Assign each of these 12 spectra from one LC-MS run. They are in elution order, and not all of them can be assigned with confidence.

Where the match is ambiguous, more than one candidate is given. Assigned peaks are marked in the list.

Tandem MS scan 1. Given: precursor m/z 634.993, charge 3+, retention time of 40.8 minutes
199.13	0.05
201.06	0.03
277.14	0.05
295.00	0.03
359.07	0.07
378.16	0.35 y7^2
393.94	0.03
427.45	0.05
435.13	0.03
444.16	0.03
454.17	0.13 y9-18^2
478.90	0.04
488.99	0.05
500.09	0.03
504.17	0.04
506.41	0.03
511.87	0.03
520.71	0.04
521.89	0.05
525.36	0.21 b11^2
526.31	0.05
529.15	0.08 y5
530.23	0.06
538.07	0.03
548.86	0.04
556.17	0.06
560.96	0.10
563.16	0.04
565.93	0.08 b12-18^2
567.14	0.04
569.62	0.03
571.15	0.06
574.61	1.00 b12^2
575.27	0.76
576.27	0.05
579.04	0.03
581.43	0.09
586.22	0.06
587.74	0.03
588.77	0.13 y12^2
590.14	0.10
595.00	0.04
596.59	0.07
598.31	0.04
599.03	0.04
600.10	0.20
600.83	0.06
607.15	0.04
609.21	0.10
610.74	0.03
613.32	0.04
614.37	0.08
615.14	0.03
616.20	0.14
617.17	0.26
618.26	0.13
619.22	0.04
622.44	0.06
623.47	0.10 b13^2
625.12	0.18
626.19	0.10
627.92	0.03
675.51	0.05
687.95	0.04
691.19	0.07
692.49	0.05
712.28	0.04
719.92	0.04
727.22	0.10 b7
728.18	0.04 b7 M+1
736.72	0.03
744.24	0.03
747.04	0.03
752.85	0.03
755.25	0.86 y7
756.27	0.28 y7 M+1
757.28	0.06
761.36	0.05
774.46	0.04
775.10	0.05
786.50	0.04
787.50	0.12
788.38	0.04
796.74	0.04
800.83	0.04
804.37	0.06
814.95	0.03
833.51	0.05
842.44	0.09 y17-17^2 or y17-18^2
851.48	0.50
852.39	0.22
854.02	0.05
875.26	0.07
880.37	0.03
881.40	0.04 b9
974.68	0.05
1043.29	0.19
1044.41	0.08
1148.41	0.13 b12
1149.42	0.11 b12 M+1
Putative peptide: N(deam)SARPEAPGPAVPEPASVR
Confidence: likely
Measured neutral mass: 1901.957 Da

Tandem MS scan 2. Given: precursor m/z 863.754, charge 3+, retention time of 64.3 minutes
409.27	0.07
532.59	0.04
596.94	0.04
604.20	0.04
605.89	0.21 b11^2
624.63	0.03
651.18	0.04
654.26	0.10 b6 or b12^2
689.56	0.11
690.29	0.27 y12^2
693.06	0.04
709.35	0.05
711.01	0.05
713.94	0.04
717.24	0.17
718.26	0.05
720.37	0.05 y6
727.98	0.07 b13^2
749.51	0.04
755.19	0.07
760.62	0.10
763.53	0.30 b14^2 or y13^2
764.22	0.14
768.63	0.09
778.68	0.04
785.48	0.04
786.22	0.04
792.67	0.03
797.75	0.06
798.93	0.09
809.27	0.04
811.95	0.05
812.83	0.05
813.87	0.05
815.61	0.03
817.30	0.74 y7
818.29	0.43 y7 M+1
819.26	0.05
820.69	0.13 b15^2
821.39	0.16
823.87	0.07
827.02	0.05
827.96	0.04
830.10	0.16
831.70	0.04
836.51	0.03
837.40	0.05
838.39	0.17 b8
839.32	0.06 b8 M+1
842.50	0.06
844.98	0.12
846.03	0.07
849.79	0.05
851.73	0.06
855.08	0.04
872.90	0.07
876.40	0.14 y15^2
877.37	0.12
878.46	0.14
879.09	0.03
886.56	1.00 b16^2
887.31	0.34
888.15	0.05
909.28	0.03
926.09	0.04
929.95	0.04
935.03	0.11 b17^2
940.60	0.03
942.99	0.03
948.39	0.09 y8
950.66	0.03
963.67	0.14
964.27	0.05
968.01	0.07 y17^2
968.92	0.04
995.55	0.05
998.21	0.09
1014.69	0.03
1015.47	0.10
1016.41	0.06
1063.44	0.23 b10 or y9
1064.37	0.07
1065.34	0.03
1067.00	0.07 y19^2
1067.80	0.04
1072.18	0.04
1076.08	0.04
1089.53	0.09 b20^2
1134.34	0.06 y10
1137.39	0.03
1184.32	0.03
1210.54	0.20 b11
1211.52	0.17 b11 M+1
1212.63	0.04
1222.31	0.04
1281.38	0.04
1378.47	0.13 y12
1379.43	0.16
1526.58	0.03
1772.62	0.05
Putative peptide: VRAEPTPSPQFPFADMPPPDTYK isolated at M+1
Confidence: probable
Modifications: none; Calculated mass: 2587.2417 Da; Share of listed intensity explained: 50%; Measured neutral mass: 2588.240 Da (M+1 peak)

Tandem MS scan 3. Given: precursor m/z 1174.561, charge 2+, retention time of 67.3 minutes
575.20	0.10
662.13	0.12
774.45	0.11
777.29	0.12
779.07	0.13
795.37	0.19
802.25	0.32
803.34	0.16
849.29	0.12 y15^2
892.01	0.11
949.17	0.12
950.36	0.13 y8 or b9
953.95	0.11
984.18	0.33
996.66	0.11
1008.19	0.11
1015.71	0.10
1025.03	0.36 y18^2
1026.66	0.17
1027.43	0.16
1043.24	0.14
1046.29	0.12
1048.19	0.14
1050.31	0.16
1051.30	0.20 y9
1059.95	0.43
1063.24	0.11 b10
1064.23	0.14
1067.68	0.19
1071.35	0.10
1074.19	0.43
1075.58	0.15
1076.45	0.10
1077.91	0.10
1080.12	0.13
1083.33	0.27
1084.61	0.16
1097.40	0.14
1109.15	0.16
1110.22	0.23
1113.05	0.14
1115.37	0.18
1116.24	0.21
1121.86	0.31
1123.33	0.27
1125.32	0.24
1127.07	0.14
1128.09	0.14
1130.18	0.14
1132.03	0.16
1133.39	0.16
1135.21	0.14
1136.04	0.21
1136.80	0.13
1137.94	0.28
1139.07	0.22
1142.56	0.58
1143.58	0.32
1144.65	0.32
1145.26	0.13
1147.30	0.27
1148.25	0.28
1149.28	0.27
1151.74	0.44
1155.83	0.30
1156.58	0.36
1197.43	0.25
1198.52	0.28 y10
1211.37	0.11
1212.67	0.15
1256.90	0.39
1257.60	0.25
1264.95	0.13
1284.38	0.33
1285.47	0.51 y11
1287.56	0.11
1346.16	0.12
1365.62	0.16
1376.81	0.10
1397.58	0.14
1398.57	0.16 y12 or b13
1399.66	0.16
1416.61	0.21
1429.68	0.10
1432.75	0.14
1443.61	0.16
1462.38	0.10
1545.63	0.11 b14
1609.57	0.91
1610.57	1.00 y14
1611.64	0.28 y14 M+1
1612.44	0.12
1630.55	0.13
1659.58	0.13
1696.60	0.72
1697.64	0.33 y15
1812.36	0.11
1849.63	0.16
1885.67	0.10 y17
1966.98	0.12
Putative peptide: TVVYSTSPDISFTFGEQN(deam)QAR
Confidence: unlikely
Not ruled out: TVVYSTSPDISFTFGEQNQAR isolated at M+1 (unlikely); TVVYSTSPDISFTFGEQ(deam)NQAR (unlikely); TVVYSTSPDISFTFGEQNQ(deam)AR (unlikely)
Measured neutral mass: 2347.107 Da

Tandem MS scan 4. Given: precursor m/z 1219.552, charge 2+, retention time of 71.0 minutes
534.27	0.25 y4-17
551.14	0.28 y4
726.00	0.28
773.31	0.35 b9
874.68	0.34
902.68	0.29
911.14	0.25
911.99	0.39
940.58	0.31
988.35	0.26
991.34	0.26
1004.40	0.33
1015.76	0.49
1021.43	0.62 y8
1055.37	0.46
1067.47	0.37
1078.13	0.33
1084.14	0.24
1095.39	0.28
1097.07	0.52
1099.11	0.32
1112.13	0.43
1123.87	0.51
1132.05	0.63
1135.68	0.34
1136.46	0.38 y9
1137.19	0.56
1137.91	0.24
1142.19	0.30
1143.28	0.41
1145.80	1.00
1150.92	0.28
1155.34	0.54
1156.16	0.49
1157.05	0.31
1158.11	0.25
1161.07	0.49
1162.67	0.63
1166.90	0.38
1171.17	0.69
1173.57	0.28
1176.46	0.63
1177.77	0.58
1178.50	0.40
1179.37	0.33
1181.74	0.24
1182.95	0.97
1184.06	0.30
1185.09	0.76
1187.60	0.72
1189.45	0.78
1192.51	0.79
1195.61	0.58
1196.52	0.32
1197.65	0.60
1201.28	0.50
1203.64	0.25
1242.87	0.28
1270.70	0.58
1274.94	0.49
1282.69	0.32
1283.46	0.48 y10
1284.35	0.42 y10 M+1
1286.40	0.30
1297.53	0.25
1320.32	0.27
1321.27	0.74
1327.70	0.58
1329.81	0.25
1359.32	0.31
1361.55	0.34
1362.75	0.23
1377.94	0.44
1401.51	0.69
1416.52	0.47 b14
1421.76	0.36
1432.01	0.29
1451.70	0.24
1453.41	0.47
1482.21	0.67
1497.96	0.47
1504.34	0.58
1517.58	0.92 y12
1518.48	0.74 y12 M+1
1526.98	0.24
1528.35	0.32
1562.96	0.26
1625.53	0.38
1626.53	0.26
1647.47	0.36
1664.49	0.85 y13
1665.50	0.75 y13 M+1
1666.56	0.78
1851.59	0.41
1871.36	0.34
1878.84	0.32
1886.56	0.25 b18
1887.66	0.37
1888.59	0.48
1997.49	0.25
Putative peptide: AGAEGSSNVFSM(ox)FDQTQIQEFK isolated at M+1
Confidence: likely
Measured neutral mass: 2437.089 Da (M+1 peak)

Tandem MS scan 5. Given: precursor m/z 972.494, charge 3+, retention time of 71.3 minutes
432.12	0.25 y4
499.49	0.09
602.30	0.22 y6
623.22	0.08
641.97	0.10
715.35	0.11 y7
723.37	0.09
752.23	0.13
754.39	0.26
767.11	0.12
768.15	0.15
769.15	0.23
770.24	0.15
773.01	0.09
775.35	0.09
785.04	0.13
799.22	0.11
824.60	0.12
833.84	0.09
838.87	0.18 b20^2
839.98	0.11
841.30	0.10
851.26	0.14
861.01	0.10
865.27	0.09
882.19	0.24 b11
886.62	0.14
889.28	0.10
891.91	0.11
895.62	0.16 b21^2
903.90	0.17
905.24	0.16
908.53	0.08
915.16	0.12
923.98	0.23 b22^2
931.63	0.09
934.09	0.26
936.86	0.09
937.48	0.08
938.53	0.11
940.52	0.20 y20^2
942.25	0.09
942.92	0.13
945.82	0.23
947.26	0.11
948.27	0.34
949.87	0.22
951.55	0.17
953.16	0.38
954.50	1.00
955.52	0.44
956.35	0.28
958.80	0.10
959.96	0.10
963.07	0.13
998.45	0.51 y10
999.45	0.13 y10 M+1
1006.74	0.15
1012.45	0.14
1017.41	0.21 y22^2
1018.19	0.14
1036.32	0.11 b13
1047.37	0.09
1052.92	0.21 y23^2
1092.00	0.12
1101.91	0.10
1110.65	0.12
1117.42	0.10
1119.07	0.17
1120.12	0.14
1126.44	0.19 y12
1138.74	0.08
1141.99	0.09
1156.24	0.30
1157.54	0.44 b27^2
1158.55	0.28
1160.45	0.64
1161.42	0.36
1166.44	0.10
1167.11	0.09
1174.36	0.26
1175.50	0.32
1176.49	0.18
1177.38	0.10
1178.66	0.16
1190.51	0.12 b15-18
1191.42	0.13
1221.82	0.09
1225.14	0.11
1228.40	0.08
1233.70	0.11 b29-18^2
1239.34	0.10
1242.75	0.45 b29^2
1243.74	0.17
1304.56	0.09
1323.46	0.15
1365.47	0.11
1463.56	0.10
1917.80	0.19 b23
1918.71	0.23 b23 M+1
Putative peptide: GPSGEPGTAGAPGTAGP(ox)QGLLGAP(ox)GILGLP(ox)GSR
Confidence: unlikely
Measured neutral mass: 2914.460 Da

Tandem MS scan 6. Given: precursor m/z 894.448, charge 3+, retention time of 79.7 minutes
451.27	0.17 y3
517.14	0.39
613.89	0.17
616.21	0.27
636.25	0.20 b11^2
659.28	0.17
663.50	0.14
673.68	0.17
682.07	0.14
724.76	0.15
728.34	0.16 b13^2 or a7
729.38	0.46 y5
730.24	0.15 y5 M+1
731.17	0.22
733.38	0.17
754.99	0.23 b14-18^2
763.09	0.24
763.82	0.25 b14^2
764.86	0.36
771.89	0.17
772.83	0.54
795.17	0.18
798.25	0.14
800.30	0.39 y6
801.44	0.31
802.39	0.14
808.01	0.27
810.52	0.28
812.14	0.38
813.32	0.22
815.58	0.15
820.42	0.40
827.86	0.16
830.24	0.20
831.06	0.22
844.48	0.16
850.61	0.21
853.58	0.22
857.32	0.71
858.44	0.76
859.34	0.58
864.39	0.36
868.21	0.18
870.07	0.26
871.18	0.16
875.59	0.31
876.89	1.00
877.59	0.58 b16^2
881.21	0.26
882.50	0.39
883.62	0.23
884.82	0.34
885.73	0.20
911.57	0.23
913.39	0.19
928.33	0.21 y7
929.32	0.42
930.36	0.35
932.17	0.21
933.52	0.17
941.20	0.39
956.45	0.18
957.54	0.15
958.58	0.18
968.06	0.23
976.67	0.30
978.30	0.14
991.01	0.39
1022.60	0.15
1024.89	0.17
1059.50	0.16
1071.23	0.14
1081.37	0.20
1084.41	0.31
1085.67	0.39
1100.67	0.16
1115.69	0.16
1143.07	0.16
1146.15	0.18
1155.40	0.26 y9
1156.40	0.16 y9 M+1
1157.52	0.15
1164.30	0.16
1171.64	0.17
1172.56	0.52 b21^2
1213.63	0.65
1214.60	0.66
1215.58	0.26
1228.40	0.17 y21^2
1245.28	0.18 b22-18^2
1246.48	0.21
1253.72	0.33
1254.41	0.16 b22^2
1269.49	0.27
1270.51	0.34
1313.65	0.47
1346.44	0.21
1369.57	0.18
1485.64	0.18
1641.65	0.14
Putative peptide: LLNN(deam)GDKWEAEIAANIQADYLYR
Confidence: possible
Not ruled out: LLNNGDKWEAEIAANIQ(deam)ADYLYR (unlikely); LLN(deam)NGDKWEAEIAANIQADYLYR (unlikely); LLNNGDKWEAEIAANIQADYLYR isolated at M+1 (unlikely)
Measured neutral mass: 2680.322 Da

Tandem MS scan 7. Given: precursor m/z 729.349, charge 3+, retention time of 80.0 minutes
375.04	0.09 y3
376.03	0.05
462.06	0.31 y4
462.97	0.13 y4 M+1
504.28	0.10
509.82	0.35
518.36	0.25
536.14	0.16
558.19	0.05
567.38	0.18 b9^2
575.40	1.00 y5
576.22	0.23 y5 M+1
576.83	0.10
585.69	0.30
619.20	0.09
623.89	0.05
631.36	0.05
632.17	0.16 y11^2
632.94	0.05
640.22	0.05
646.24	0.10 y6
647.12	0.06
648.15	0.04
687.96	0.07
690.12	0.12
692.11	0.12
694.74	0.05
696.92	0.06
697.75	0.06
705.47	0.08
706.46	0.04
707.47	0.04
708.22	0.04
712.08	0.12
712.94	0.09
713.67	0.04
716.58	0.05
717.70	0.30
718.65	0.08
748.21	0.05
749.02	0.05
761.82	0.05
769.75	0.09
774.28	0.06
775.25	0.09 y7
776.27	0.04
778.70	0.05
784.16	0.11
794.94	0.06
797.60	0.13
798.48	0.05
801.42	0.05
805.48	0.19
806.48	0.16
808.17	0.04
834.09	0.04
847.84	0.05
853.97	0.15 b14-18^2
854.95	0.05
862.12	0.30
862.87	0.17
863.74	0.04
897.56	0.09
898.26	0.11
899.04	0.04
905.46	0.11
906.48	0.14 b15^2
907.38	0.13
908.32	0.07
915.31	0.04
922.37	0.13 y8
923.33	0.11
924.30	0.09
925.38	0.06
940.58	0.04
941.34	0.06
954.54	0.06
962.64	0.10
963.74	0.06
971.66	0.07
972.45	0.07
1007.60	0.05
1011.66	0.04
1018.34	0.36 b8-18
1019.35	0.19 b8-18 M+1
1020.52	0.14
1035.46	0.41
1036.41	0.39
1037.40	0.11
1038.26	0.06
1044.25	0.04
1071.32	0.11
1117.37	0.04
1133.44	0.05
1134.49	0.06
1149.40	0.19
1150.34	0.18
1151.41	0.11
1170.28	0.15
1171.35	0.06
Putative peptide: KIEFEQ(deam)FLPMM(ox)Q(deam)AISNNK
Confidence: possible
Not ruled out: KIEFEQ(deam)FLPMM(ox)QAISNN(deam)K (unlikely); KIEFEQ(deam)FLPMM(ox)QAISN(deam)NK (unlikely)
Measured neutral mass: 2185.025 Da

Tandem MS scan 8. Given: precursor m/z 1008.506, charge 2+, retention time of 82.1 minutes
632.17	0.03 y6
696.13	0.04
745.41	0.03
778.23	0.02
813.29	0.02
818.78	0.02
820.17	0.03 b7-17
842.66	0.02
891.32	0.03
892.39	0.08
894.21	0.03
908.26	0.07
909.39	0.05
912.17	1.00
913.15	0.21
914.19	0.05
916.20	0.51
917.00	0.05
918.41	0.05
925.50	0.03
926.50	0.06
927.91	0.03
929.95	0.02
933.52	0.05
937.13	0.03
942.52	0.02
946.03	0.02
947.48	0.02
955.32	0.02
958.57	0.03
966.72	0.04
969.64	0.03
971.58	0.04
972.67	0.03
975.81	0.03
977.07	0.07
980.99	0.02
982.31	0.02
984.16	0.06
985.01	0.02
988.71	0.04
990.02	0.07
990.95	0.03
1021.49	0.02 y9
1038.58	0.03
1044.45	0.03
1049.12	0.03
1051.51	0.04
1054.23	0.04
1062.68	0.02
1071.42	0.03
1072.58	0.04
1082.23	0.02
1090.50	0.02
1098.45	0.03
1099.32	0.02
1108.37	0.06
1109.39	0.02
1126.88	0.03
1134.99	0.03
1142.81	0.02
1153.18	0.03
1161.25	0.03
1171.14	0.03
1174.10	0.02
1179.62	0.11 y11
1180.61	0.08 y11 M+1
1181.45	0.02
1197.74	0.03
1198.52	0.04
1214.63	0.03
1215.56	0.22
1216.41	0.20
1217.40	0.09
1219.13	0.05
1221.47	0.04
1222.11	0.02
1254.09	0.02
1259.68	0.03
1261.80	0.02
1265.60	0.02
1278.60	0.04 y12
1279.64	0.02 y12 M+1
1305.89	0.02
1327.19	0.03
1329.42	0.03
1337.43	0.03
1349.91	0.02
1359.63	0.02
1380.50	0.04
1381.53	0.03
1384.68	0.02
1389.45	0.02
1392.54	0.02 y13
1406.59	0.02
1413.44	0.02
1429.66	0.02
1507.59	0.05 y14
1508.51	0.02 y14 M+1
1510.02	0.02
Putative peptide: MTFEN(deam)NVASLYLSGIEVK
Confidence: possible
Not ruled out: MTFENN(deam)VASLYLSGIEVK (unlikely)
Measured neutral mass: 2014.997 Da

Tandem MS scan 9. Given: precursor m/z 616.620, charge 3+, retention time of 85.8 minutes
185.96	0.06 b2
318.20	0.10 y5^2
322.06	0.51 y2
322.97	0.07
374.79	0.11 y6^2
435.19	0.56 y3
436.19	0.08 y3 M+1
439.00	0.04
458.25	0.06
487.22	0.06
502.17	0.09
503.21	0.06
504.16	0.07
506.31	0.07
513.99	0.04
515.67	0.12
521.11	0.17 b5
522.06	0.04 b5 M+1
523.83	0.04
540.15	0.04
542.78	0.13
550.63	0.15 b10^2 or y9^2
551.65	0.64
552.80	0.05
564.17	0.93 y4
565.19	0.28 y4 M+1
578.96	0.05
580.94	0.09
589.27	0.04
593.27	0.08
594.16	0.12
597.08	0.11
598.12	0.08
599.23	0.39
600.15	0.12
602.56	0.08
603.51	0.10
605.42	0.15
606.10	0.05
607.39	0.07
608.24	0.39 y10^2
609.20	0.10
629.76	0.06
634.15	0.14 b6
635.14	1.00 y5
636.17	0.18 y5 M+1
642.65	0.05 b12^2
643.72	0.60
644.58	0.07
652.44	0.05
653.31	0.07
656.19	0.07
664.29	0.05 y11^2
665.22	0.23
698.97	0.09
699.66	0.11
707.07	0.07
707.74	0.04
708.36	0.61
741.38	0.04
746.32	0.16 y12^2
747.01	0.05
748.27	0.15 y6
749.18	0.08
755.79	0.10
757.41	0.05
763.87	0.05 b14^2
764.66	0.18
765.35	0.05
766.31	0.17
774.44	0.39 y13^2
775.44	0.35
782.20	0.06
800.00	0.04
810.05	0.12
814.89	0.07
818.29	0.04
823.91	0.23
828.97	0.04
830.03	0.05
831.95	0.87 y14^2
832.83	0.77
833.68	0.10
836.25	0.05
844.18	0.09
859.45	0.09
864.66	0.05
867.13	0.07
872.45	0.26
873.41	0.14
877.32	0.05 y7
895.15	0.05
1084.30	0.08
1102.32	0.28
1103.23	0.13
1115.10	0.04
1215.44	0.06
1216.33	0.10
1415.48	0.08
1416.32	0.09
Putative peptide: NADGYIDAEELAEIFR with a sodium ion in place of a proton (+21.982 Da) (unlocalised)
Confidence: probable
Measured neutral mass: 1846.838 Da

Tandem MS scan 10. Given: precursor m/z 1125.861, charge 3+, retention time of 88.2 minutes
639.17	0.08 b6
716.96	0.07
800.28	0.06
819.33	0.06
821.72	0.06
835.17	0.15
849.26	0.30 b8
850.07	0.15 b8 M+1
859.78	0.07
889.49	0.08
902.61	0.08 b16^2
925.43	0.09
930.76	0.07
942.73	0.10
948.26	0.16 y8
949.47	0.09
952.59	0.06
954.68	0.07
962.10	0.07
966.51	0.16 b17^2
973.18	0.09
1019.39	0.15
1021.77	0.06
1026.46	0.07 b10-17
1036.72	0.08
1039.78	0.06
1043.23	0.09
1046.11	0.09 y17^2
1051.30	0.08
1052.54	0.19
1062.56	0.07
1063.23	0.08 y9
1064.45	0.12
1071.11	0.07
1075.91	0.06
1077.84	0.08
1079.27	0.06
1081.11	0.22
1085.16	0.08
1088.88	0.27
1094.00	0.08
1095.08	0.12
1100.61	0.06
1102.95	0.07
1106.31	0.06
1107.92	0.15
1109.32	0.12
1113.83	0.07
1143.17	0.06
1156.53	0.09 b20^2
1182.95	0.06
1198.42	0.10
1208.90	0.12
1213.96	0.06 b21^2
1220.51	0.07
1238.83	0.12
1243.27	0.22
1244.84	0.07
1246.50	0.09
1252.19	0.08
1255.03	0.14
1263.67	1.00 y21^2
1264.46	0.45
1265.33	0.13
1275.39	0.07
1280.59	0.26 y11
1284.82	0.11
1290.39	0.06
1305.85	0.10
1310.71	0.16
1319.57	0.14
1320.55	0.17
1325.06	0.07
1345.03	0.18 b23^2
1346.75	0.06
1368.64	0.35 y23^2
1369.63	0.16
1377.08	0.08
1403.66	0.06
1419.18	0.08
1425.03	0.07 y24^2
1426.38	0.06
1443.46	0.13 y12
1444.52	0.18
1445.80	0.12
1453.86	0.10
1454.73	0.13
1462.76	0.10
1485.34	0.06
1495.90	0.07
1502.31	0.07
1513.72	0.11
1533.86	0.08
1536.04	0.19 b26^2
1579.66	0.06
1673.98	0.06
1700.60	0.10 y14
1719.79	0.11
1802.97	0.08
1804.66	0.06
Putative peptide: KPQ(deam)NGIPLPPQIFNEEQYC(cam)GDFDSFFSAK isolated at M+1
Confidence: probable
Modifications: deamidation on Q3 and carbamidomethylation on C19; Calculated mass: 3373.5601 Da; Share of listed intensity explained: 31%; Measured neutral mass: 3374.561 Da (M+1 peak)

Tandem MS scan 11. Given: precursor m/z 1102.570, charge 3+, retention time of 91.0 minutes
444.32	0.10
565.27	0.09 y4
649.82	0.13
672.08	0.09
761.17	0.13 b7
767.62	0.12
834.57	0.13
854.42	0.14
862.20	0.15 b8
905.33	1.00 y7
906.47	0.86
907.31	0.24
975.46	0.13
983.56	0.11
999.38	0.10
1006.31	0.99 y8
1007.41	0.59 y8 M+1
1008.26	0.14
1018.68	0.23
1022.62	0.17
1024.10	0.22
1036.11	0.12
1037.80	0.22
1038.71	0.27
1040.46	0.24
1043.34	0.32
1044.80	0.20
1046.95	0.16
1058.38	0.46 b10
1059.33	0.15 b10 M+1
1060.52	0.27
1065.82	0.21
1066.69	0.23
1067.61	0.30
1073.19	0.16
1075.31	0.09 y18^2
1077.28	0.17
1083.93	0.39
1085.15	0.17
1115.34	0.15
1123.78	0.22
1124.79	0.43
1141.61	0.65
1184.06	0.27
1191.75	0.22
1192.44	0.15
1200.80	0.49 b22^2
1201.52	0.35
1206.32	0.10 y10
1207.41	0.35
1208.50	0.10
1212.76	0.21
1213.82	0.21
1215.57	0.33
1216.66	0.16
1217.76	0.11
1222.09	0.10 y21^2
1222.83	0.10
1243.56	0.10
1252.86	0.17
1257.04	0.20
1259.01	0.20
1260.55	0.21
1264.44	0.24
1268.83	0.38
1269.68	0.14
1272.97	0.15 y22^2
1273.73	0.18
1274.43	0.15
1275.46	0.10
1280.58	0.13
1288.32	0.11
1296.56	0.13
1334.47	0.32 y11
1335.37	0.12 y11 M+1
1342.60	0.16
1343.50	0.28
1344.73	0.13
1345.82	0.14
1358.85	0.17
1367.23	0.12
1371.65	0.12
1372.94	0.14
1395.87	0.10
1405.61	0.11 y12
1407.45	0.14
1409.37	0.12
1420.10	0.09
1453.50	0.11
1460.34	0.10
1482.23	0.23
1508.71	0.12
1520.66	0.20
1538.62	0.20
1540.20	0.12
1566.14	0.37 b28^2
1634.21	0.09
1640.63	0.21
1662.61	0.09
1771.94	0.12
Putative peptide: LEAFTQATPVPLEFVQQAQSLTPQDYNLR isolated at M+1
Confidence: likely
Measured neutral mass: 3304.688 Da (M+1 peak)

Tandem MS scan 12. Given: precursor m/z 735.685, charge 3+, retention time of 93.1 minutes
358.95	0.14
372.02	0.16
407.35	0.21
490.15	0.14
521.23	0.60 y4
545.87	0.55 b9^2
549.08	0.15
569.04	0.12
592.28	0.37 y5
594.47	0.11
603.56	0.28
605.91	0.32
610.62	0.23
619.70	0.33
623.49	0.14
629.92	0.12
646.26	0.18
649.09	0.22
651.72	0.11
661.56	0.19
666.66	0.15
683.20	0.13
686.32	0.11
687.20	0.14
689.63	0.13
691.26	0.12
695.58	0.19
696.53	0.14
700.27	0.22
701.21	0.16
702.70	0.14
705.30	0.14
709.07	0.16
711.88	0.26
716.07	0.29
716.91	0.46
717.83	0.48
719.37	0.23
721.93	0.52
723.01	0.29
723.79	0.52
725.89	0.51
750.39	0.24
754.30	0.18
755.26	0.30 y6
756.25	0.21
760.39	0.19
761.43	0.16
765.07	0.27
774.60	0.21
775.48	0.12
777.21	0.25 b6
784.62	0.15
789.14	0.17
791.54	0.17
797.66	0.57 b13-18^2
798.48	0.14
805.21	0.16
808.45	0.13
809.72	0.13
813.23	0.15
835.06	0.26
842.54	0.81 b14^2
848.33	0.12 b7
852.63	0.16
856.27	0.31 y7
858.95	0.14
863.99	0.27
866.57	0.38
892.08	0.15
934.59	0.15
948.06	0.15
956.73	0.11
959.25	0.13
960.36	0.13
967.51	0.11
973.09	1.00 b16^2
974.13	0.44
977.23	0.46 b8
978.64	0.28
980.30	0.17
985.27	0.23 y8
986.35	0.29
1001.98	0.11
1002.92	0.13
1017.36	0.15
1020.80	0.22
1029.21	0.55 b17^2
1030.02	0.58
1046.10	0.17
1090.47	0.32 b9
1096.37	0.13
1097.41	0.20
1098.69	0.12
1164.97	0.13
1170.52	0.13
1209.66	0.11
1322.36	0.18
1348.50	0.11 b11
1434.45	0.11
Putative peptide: YQDQLEAEIEETYANFIK isolated at M+1
Confidence: probable
Modifications: none; Calculated mass: 2203.0321 Da; Share of listed intensity explained: 28%; Measured neutral mass: 2204.033 Da (M+1 peak)

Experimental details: Protein digestion was performed with trypsin. Ion dissociation was performed by CID. The fragment scans are low resolution (about ±0.5 m/z).